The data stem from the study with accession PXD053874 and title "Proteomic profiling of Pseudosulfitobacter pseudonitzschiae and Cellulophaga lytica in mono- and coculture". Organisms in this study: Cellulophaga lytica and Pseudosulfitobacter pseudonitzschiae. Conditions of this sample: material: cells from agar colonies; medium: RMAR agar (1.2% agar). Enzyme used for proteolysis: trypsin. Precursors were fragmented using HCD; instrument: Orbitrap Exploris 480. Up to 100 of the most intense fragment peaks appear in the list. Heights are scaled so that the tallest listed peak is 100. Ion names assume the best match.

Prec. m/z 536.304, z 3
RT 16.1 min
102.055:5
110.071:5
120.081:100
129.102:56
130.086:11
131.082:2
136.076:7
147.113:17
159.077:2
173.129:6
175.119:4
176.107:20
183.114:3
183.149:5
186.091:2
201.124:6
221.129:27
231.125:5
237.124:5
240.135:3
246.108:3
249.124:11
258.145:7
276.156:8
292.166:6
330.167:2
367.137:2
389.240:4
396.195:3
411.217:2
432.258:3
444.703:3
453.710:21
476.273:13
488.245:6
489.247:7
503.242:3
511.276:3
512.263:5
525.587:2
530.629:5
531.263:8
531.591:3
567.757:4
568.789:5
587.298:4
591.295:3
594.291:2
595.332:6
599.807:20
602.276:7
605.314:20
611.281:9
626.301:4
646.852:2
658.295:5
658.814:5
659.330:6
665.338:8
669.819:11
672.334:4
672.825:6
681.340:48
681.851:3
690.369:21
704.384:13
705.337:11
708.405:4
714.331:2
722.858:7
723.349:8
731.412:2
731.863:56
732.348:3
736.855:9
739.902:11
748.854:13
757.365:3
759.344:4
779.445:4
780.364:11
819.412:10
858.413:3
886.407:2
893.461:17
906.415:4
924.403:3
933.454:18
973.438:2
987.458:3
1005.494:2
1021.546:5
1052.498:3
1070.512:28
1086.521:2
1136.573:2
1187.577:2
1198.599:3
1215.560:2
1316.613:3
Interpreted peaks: {"y1": 175.12, "y5": 665.34, "y6": 780.36, "y8": 1021.55, "y8(2+)": 511.28, "y11(2+)": 646.85, "y12(2+)": 690.37, "y13(2+)": 739.90, "y12-NH3(2+)": 681.85, "precursor-NH3(3+)": 530.63, "immonium Y": 136.08}
Interpretation: KVSGTLKLDQAQYR (90%)
Formula: C70H119N21O22; Theoretical neutral mass: 1605.8839 Da; Share of listed intensity explained: 9%; Backbone bonds with an ion: 7 of 13; Protein: ATP synthase subunit alpha (atpA, F0RHV5); Neutral mass: 1605.890 Da; Residues whose order the peaks leave open: G4-L6, K7-L8, Q10-Y13
Likely interfering peptide: LSASDNENAIYKER [z=3] - b2 201.12, y3 432.26, y5 708.41, y6 779.45, y9 1136.57